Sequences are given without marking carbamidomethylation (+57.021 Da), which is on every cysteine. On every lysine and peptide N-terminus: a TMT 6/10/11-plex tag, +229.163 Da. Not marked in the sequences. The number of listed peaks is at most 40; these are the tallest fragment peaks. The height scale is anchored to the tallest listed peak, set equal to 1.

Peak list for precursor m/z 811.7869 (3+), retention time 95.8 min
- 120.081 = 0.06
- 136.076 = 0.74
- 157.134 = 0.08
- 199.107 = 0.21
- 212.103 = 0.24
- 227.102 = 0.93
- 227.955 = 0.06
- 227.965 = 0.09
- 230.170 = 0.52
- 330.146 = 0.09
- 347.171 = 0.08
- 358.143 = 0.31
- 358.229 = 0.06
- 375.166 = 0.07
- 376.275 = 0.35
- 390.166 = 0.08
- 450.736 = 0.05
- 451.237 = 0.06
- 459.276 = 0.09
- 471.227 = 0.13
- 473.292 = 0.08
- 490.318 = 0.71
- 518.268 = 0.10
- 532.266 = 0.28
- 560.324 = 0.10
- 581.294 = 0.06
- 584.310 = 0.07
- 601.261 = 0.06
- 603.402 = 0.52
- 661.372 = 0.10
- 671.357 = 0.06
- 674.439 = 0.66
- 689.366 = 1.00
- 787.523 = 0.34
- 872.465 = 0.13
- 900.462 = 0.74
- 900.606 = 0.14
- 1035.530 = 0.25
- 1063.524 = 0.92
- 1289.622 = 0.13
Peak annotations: 376.275 (y1) | 490.318 (y2) | 603.402 (y3) | 674.439 (y4) | 787.523 (y5) | 900.606 (y6) | 358.229 (b1) | 459.276 (b2) | 560.324 (b3) | 689.366 (b4) | 900.462 (b6) | 1063.524 (b7) | 1289.622 (b9) | 473.292 (y2-NH3) | 671.357 (b4-H2O) | 661.372 (a4) | 872.465 (a6) | 1035.530 (a7) | 199.107 (internal-EP-CO) | 212.103 (internal-PN) | 227.102 (internal-EP) | 358.143 (internal-PEM) | 375.166 (internal-PNY) | 390.166 (internal-YPE) | 471.227 (internal-PEML) | 584.310 (internal-PEMLL) | 601.261 (internal-PNYPE) | 136.076 (immonium Y) | 230.170 (tag ion)
Candidate sequences:
  QTTEPNYPEMLLIAINK (99%)
Mods: only the fixed ones
Chemical formula: C104[13C]8H183N23[15N]2O32S
Calculated mass: 2432.3391 Da
Mass error: -0.1 ppm
Backbone bonds with an ion: 13 of 16
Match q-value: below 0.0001
From protein: Myosin-VIIa (ck, Q9V3Z6)
Location: 2072-2088
Measured neutral mass: 2432.339 Da
Stretches of unproven order: P5-N6, P8-E9, M10-L11

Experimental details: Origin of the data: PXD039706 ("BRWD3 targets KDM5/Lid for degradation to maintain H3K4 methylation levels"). Species of origin: Drosophila melanogaster. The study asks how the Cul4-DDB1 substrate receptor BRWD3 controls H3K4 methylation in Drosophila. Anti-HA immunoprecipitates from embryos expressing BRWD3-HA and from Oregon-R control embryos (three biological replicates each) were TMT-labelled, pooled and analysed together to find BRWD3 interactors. Experimental condition: material: embryos; time: 18-24 h after egg laying; extract: anti-HA immunoprecipitation; mixed conditions: BRWD3-HA IP and Oregon-R control IP, 3 replicates each. Peptides were generated by digestion with trypsin. Fragmentation: HCD; instrument: Orbitrap Fusion.